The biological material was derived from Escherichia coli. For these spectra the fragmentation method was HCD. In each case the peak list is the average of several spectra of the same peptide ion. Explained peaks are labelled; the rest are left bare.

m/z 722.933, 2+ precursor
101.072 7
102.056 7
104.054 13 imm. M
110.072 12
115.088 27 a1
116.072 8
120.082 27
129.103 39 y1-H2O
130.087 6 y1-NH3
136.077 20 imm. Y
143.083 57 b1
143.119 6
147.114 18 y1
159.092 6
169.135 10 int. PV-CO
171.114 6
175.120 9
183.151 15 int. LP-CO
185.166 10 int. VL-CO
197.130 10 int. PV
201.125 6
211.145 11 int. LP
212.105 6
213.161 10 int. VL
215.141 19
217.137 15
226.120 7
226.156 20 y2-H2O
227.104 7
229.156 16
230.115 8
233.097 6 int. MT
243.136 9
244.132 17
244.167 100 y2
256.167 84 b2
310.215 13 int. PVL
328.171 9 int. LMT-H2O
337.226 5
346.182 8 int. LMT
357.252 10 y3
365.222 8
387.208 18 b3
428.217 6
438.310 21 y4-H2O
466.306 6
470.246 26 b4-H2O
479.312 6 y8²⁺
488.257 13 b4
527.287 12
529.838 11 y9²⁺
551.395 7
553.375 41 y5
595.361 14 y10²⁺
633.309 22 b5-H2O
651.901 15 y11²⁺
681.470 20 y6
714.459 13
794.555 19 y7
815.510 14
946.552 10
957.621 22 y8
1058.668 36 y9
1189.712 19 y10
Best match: (+43.01)-VLMTYLKPVLPK
ID confidence: secure
Modified residues: carbamylation on the N-terminus; Formula: C69H117N15O16S; Calculated mass: 1443.8523 Da; Explained intensity: 74%; Bonds covered: 10 of 11; Protein: Methionine--tRNA ligase (metG, P00959); Order not shown by the fragments: P8-V9